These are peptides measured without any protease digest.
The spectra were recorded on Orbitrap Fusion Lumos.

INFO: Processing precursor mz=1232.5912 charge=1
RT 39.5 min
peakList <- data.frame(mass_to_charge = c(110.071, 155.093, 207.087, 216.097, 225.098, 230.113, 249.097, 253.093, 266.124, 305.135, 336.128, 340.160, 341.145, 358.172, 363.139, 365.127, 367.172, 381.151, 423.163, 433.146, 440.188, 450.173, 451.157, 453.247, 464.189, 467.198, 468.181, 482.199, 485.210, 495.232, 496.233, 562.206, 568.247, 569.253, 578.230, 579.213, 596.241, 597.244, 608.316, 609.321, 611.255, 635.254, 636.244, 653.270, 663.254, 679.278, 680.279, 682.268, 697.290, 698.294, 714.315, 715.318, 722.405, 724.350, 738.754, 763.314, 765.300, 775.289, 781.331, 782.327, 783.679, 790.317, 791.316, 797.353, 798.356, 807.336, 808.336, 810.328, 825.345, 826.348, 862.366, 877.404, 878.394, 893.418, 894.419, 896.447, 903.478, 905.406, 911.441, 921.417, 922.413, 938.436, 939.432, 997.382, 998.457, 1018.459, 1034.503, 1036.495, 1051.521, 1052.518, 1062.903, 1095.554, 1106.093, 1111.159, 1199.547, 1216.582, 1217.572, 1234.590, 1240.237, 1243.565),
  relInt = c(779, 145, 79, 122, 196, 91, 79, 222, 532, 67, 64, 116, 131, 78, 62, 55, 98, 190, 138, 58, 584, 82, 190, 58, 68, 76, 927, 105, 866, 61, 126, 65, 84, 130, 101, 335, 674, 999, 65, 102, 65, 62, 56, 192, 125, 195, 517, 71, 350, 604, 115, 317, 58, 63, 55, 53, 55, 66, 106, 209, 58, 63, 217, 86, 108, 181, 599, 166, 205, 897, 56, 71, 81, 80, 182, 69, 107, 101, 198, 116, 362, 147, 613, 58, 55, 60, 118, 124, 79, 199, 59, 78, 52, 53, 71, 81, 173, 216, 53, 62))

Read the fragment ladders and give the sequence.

At charge 1+, a precursor m/z of 1232.5912 gives a neutral mass of 1231.584 Da.

b series (read from the N-terminus; start 1.007, a proton):
b2 216.097: +215.090 = possibly N + T, or Q + S
b4 468.181: +252.084 = possibly D + H
b5 596.241: +128.060 = Q
b6 697.290: +101.049 = T
b7 825.345: +128.055 = Q
b8 938.436: +113.091 = L/I
b9 1051.521: +113.085 = L/I
Last b ion to MH+ minus water: 163.06 = Y

Sequence with mass gaps: {215.090}{252.084}QTQLLY. Each L may be isoleucine.

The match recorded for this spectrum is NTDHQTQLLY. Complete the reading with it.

215.090: NT, 215.091 by calculation
252.084: DH, 252.086 by calculation
Total: 1231.583 Da calculated, 1231.584 Da from the precursor.

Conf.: firm, 99%
Interpreted peaks: b2 (216.10) | b4 (468.18) | b5 (596.24) | b6 (697.29) | b7 (825.35) | b8 (938.44) | b9 (1051.52) | b5-H2O (578.23) | b5-NH3 (579.21) | b6-H2O (679.28) | b7-H2O (807.34) | b8-NH3 (921.42) | b9-NH3 (1034.50) | a4 (440.19) | a5 (568.25) | a7 (797.35) | QTQ-H2O internal (340.16) | QTQ internal (358.17) | HQT internal (367.17) | DHQ internal (381.15) | TDHQ internal (482.20) | HQTQ internal (495.23) | imm. H (110.07)